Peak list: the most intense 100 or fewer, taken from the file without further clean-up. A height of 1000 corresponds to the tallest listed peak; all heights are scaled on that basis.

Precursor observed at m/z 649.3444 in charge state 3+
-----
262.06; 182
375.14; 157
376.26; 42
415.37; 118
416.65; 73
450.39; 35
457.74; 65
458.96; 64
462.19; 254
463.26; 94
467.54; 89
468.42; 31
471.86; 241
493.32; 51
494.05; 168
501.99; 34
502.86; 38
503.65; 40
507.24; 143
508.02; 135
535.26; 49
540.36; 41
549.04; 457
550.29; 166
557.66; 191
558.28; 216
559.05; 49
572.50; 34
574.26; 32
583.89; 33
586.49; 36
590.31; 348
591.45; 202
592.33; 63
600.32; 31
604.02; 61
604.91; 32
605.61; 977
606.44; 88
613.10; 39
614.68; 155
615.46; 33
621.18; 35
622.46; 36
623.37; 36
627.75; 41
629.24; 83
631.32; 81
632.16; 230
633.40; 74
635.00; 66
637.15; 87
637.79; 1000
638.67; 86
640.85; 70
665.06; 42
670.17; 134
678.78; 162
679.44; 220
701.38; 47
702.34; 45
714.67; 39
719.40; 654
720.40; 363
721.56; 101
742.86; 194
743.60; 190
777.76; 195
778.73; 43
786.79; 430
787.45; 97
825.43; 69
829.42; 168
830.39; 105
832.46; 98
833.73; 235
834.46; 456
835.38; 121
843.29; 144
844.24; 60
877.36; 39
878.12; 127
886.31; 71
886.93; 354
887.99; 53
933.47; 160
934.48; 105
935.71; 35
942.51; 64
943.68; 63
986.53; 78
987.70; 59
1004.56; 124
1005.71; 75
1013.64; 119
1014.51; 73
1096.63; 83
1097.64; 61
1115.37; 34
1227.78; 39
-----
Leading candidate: [Carbamidomethyl]-LSKAEQDIATLEQSISR (prob. 0.40); or LSKAE[Carbamidomethyl]QDIATLEQSISR (prob. 0.20); or LSK[Carbamidomethyl]AEQDIATLEQSISR (prob. 0.10)
The fragments leave the site open.
Explained peaks, taking the likeliest candidate: {"262.06": "y2 +SR", "375.14": "y3 +I", "462.19": "y4 +S", "590.31": "y5 +Q", "719.40": "y6 +E", "832.46": "y7 +L", "933.47": "y8 +T", "467.54": "y8(2+)", "1004.56": "y9 +A", "502.86": "y9(2+)", "829.42": "b7", "415.37": "b7(2+)", "942.51": "b8 +I", "471.86": "b8(2+)", "1013.64": "b9 +A", "507.24": "b9(2+)", "1227.78": "b11 +TL", "678.78": "b12(2+) +E", "742.86": "b13(2+) +Q", "786.79": "b14(2+) +S", "886.93": "b16(2+) +IS", "701.38": "y6-H2O", "986.53": "y9-H2O", "550.29": "y10-H2O(2+)", "549.04": "b10-H2O(2+)", "605.61": "b11-H2O(2+)", "557.66": "b10(2+) or y15-H2O(3+)", "376.26": "y3+i", "463.26": "y4+i", "720.40": "y6+i", "830.39": "b7+i", "934.48": "y8+i", "987.70": "y9-H2O+i", "1005.71": "y9+i", "1014.51": "b9+i"}

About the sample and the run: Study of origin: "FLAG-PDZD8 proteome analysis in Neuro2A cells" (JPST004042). Sample source (organism): Mus musculus. Sample conditions: strain: Neuro2A; material: cells; extract: anti-FLAG immunoprecipitate, SDS-PAGE separated. Digestion: trypsin. Mass spectrometer: LTQ Orbitrap. Fragments were measured at unit resolution, so match them within 0.5 m/z.